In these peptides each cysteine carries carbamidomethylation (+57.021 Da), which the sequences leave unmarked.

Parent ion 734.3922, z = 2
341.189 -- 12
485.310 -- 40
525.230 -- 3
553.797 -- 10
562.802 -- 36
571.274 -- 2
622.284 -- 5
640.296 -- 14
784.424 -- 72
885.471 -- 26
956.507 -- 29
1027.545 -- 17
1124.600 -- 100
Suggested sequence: TEIPAATPSDPQLK 0.90
Monoisotopic mass: 1466.7617 Da | Mass error: +5.6 ppm | Intensity explained: 91% | Backbone bonds with an ion: 6 of 13 | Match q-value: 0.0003 | Protein match: Probable NADH dehydrogenase [ubiquinone] 1 alpha subcomplex subunit 5, mitochondrial (At5g52840, Q9FLX7) | Location: 155-168 | Organism: Arabidopsis thaliana | Residues whose order the peaks leave open: T1-I3, P8-D10, P11-K14
Marked peaks: 485.310 y4+, 525.230 int PSDPQ, 553.797 y11-H2O++, 562.802 y11++, 784.424 y7+, 885.471 y8+, 956.507 y9+, 1027.545 y10+, 1124.600 y11+

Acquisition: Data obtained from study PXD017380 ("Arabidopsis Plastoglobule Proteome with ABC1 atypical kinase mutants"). The biological source of the sample is Arabidopsis thaliana. Conditions of this sample: strain: Col-0; time: 2.5 weeks growth; medium: soil, 16 hour photoperiod. Protease used: trypsin. The mass spectrometer used for acquisition was Q Exactive.